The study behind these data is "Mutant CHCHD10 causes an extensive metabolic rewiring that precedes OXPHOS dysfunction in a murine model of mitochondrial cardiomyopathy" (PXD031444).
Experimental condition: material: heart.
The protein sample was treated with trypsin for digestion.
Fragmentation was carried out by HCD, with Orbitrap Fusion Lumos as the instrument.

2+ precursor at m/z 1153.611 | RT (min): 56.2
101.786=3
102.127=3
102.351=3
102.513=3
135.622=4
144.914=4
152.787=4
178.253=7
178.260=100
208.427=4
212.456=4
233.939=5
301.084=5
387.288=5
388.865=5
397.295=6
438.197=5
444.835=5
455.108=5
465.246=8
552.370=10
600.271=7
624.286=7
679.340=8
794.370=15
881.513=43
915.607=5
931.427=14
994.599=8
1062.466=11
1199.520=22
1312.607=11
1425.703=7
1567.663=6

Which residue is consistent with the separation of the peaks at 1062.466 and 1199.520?
The spacing of 137.054 matches histidine (H), whose residue mass is 137.059.

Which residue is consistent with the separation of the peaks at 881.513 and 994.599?
For a gap of 113.086, the match is leucine or isoleucine (L/I), with residue mass 113.084.

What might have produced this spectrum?
1. [TMTpro]-C[Carbamidomethyl]VDDHMHLIPTMTK[TMTpro] 0.90

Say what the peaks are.
y2 +TK[TMTpro] = 552.370, y5 +PTM = 881.513, y6 +I = 994.599, b1 +[TMTpro]-C[Carbamidomethyl] = 465.246, b3 +VD = 679.340, b4 +D = 794.370, b5 +H = 931.427, b6 +M = 1062.466, b7 +H = 1199.520, b7^2 = 600.271, b8 +L = 1312.607, b9 +I = 1425.703

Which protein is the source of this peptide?
Protein FAM136A (Fam136a, Q9CR98), residues 114 to 127.

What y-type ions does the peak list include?
y2, y5 and y6.

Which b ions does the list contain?
b1, b3, b4, b5, b6, b7, b8 and b9.